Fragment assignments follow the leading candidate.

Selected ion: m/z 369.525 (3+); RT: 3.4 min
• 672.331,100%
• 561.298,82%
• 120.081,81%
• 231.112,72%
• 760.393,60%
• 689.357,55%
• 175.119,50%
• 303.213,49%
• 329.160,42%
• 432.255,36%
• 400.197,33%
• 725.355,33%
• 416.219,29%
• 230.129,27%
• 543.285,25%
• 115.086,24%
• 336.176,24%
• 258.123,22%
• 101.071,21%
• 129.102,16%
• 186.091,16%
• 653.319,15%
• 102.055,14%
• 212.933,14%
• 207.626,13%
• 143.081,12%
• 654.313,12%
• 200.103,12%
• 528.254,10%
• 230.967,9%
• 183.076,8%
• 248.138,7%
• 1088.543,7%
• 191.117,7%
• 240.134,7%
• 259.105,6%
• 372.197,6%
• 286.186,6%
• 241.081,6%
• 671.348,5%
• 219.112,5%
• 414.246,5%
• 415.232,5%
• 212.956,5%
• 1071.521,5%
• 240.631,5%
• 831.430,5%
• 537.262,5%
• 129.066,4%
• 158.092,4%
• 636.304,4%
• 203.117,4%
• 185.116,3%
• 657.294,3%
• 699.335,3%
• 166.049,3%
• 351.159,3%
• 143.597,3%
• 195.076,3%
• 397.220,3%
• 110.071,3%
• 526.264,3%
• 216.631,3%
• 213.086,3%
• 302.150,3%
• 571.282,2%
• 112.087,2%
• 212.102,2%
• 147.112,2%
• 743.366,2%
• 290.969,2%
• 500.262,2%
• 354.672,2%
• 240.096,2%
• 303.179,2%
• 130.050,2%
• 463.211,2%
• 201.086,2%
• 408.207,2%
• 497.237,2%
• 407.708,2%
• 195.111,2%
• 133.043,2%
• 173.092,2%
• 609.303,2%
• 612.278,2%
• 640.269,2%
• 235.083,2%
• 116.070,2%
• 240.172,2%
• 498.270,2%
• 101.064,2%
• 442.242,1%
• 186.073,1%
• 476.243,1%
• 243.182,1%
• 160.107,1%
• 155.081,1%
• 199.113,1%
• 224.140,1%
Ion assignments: a_1 101.071; imm E 102.055; imm R-17 112.087; int. AA-28 115.086; imm F 120.081; int. AA 143.081; y_2-17^2 143.597; y_1-17 158.092; y_1 175.119; int. FA-28 191.117; int. AQ 200.103; y_3-18^2 207.626; y_3^2 216.631; int. FA 219.112; a_2 248.138; b_2-18 258.123; b_2-17 259.105; y_2-17 286.186; y_2 303.213; b_3-18 329.160; y_5-18^2 336.176; b_4-18 400.197; y_7-17^2 407.708; y_7-17^2+i 408.207; y_3-18 414.246; y_3-17 415.232; y_7^2 416.219; y_3 432.255; b_5-18 528.254; y_4-18 543.285; y_4 561.298; b_6-18 657.294; y_5-18 671.348; y_5-17 672.331; y_5 689.357; y_6-17 743.366; y_6 760.393; y_7 831.430
Peptide: QFAAQEEKR (very strong)
Formula: C47H75N15O16; Intensity explained: 71%; Measured neutral mass: 1105.553 Da; Order not shown by the fragments: Q1-F2

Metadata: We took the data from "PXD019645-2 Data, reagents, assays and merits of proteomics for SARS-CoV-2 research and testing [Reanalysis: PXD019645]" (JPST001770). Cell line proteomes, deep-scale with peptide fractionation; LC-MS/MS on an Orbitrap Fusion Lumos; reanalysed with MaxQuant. Enzymatic digestion was performed using trypsin. Acquisition was done on Orbitrap Fusion Lumos.